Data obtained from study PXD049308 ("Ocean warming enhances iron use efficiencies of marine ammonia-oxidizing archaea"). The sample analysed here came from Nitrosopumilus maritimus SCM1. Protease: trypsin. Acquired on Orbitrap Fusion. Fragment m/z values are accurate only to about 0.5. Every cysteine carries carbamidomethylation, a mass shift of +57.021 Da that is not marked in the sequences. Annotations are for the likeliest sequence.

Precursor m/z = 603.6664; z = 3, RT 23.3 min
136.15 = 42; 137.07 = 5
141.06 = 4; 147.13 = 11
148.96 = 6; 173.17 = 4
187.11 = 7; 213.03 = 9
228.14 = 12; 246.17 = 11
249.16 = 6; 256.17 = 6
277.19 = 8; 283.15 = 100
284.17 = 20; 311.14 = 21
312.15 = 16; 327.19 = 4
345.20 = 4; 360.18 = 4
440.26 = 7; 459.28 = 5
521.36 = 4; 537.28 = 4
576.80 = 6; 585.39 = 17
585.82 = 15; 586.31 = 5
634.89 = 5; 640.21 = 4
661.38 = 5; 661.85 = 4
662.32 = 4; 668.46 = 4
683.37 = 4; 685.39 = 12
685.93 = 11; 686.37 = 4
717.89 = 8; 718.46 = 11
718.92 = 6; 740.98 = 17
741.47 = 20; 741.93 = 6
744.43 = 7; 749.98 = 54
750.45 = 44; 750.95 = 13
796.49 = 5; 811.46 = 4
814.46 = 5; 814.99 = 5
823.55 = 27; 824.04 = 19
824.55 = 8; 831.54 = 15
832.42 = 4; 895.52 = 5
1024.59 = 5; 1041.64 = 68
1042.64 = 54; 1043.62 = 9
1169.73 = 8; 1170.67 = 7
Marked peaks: 147.13 [y(1)], 246.17 [y(2)], 744.43 [y(6)], 831.54 [y(7)], 1041.64 [y(9)], 521.36 [y(9)++], 1169.73 [y(10)], 585.39 [y(10)++], 634.89 [y(11)++], 685.39 [y(12)++], 749.98 [y(13)++], 311.14 [b(2)], 440.26 [b(3)], 640.21 [b(5)], 661.85 [b(11)++], 228.14 [y(2)-H2O], 1024.59 [y(9)-NH3], 740.98 [y(13)-H2O++], 283.15 [a(2)], 136.15 [imm Y], 832.42 [y(7) M+1], 1042.64 [y(9) M+1], 1170.67 [y(10) M+1]
Possible identities:
* YFETVKPISQEQIVK (99%)
PTMs: none; Molecular formula: C84H133N19O25; Calculated monoisotopic mass: 1807.9720 Da; Share of listed intensity explained: 57%; Bonds covered: 10 of 14; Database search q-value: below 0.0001; Protein's organism: Nitrosopumilus maritimus; Neutral mass: 1807.977 Da; Residues whose order the peaks leave open: Y1-F2, P7-I8, Q10-E11, Q12-I13